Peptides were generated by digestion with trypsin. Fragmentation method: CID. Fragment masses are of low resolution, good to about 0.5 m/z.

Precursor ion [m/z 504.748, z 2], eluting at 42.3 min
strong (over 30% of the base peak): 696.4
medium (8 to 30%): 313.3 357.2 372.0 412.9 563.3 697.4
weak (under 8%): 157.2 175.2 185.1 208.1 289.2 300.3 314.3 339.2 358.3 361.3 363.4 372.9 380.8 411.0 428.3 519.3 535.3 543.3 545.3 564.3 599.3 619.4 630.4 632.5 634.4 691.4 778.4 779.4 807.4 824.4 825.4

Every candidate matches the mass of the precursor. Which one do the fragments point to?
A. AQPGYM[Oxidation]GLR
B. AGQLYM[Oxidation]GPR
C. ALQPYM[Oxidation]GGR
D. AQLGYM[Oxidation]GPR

C

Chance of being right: 98%
Identified fragments:
* 175.2 = y1 +R
* 289.2 = y3 +GG
* 599.3 = y5 +YM[Oxidation]
* 300.3 = y5 2+
* 696.4 = y6 +P
* 824.4 = y7 +Q
* 412.9 = y7 2+
* 185.1 = b2 +AL
* 313.3 = b3 +Q
* 545.3 = a5
* 697.4 = y6 isotope
* 825.4 = y7 isotope